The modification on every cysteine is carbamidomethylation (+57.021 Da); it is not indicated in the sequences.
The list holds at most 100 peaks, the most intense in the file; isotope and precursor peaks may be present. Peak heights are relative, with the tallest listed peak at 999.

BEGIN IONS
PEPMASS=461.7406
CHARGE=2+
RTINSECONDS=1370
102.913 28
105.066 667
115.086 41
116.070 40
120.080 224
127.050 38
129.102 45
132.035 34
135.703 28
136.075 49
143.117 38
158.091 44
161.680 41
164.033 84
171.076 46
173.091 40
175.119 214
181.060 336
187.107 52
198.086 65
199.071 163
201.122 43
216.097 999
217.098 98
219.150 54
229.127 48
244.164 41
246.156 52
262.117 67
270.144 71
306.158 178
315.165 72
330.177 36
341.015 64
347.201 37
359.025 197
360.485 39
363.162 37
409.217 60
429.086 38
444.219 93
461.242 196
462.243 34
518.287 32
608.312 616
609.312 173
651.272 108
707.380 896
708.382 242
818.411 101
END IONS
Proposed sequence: SQVFNTAR
Estimated probability: 99%
Theoretical neutral mass: 921.4668 Da | Error: -0.2 ppm | Share of listed intensity explained: 62% | Bond coverage: 5 of 7 | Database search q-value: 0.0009 | Neutral mass: 921.467 Da
Labelled peaks: 120.08 -> imm F; 158.09 -> y1-17; 173.09 -> int(TA); 175.12 -> y1; 198.09 -> b2-18; 199.07 -> b2-17; 216.10 -> b2; 217.10 -> b2 M+1; 229.13 -> y2-17; 246.16 -> y2; 262.12 -> int(FN); 315.17 -> b3; 330.18 -> y3-17; 347.20 -> y3; 363.16 -> int(FNT); 409.22 -> y7-18^2; 444.22 -> b4-18; 608.31 -> y5; 609.31 -> y5 M+1; 707.38 -> y6; 708.38 -> y6 M+1; 818.41 -> y7-17

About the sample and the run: The proteins underwent trypsin digestion. MS2 spectra: HCD, acquired on Q Exactive.